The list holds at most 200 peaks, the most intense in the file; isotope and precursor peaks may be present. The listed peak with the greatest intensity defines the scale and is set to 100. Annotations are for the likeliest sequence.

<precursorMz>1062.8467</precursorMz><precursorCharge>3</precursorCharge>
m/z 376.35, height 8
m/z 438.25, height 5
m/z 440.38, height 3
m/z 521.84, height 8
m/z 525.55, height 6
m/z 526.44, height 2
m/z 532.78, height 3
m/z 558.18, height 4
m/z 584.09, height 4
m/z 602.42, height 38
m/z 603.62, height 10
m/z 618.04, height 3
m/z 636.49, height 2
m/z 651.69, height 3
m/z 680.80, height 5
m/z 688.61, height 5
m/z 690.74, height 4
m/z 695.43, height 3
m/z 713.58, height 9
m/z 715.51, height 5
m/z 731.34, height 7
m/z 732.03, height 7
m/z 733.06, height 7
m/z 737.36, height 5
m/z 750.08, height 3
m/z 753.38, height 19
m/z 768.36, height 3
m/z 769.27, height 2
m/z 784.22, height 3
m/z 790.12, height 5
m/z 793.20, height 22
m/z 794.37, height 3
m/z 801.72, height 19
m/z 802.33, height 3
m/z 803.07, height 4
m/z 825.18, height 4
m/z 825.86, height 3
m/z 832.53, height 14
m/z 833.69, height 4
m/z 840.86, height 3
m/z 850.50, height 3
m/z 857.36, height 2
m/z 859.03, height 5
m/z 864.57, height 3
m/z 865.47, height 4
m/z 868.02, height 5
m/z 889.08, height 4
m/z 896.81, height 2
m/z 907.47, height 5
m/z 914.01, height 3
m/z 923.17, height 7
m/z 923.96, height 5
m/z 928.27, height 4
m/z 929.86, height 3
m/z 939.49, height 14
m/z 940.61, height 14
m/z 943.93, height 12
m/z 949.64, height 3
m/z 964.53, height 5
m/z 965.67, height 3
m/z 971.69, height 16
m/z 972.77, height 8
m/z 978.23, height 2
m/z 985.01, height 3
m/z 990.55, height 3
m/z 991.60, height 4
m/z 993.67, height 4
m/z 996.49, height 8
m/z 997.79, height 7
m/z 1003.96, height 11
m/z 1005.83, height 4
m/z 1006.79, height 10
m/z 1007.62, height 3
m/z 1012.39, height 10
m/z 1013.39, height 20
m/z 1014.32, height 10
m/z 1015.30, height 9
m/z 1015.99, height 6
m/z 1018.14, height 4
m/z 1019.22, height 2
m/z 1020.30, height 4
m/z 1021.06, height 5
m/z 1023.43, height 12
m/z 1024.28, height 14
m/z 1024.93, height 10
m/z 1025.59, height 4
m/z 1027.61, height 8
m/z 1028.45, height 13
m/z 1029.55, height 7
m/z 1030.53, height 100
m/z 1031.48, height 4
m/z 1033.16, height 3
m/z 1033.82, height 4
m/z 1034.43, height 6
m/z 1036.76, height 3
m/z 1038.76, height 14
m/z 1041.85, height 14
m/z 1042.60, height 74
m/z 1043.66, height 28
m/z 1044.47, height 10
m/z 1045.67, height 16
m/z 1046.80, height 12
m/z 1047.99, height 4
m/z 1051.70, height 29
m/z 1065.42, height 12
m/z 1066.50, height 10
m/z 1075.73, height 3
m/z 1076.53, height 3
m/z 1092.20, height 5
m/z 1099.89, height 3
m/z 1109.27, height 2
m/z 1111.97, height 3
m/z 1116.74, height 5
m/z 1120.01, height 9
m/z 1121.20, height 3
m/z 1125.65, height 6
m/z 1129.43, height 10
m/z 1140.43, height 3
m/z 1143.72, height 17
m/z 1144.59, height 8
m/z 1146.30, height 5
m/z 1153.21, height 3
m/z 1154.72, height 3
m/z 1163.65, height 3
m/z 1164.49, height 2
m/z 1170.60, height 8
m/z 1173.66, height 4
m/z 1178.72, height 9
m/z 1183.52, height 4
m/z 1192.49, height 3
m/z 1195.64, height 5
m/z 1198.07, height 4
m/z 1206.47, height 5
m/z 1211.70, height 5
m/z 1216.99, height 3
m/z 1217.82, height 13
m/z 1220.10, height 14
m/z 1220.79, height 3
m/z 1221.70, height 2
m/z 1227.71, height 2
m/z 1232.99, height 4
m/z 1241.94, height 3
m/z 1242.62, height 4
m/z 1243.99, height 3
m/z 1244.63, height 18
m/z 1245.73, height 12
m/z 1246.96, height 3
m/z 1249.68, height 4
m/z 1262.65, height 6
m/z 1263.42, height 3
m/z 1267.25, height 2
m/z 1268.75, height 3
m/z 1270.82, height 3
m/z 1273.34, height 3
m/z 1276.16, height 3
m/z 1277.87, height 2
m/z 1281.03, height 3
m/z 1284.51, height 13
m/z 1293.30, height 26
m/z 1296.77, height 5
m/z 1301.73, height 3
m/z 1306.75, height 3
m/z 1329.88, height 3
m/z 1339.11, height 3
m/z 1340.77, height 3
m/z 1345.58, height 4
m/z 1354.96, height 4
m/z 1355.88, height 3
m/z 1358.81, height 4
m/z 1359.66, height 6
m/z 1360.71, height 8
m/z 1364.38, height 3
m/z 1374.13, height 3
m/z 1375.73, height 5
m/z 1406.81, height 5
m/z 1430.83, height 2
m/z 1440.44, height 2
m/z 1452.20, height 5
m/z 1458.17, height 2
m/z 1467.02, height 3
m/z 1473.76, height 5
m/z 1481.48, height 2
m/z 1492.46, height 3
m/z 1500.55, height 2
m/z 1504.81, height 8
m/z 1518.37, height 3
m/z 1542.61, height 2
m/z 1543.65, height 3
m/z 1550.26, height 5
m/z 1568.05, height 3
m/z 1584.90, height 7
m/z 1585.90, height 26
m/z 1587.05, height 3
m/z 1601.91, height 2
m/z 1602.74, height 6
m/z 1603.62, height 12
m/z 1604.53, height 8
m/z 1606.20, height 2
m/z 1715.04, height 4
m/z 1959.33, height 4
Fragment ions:
y1	376.35
y3	602.42
y5	832.53
y7	1042.60
y8	1143.72
y9	1244.63
y12	1584.90
y12^2	793.20
y16^2	1012.39
b4	695.43
b6	939.49
b7	996.49
b10	1359.66
b11	1473.76
b12	1602.74
b21^2	1293.30
y8-H2O	1125.65
b11-H3PO4	1375.73
b16-H2O^2	1013.39
b17-H3PO4^2	1024.28
b13-H3PO4^2 or b12^2	801.72
p-H3PO4^3	1030.53
y3+i	603.62
y5+i	833.69
y7+i	1043.66
y8+i	1144.59
y9+i	1245.73
Peptide call: (+229.16)-ITNHEDGS(+79.97)PVNEPNETTPLTEPEK(+229.16) [98%]
Molecular formula: C127[13C]8H215N32[15N]2O52P
Share of listed intensity explained: 35%
Backbone bonds with an ion: 13 of 23
Protein match: Neural cell adhesion molecule 2 (Ncam2, O35136)
Position in protein: 779-802
Organism: Mus musculus
Order not fixed by the main ion series: I1-H4, E5-D6, P9-V10, P13-E15, P18-L19, T20-E21, P22-E23

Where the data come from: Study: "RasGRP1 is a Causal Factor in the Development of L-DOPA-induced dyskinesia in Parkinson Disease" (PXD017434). The sample material stems from Mus musculus. Sample conditions: material: striatum; treatment: L-DOPA; extract: phosphopeptide enrichment (Fe-NTA). Enzymatic digestion was performed using trypsin. Note that the data were acquired on Orbitrap Fusion with CID fragmentation. Fragment tolerance: 0.5 m/z.